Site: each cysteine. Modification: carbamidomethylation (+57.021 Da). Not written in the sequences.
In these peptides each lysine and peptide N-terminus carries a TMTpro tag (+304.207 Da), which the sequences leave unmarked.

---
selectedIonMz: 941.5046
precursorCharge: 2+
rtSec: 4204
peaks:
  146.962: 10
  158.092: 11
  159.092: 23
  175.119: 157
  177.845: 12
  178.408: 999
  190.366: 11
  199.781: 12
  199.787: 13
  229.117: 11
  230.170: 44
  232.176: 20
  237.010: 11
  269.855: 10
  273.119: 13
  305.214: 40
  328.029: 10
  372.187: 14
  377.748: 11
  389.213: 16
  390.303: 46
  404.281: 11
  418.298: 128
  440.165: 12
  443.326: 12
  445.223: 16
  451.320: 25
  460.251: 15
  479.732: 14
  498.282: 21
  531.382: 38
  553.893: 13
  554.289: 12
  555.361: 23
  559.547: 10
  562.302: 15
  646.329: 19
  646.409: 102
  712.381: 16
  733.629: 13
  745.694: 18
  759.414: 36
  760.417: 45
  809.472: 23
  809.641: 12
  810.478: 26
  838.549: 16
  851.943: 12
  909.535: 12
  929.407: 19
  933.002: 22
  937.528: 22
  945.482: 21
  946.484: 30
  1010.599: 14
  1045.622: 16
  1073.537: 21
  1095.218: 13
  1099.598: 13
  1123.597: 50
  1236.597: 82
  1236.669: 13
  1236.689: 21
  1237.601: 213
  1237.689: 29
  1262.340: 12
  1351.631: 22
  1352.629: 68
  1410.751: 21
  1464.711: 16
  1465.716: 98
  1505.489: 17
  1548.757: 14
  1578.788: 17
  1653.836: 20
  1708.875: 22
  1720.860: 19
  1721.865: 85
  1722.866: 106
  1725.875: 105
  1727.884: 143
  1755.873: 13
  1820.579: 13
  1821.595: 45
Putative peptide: LLDYQGELWAVDR (confidence 99%)
Theoretical neutral mass: 1880.9957 Da
Share of listed intensity explained: 27%
Source protein: 1-phosphatidylinositol 4,5-bisphosphate phosphodiesterase gamma-1 (PLCG1, P19174)
Position in protein: 258-270
Organism: Homo sapiens
Cleavage: one end was not made by the enzyme
Stretches of unproven order: G6-E7, V11-D12
Ions assigned:
158.092 → y1-NH3
159.092 → imm(W)
175.119 → y1
273.119 → y2-NH3
305.214 → whole tag
372.187 → y3-NH3
389.213 → y3
390.303 → a1
418.298 → b1
460.251 → y4
531.382 → b2
646.329 → y5
646.409 → b3
759.414 → y6
809.472 → b4
909.535 → a5
937.528 → b5
945.482 → y8
1073.537 → y9
1123.597 → b7
1236.597 → y10
1236.689 → b8
1237.689 → b8 isotope
1351.631 → y11
1464.711 → y12

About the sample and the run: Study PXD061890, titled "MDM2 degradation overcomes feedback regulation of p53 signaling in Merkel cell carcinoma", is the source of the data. The sample was sourced from Homo sapiens. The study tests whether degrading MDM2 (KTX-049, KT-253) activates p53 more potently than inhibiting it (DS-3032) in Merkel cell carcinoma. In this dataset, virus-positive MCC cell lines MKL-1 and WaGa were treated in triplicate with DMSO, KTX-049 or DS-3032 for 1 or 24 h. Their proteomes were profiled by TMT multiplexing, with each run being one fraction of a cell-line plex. The digestion used trypsin. The mass spectrometer used was Orbitrap Fusion Lumos, with HCD as the fragmentation method.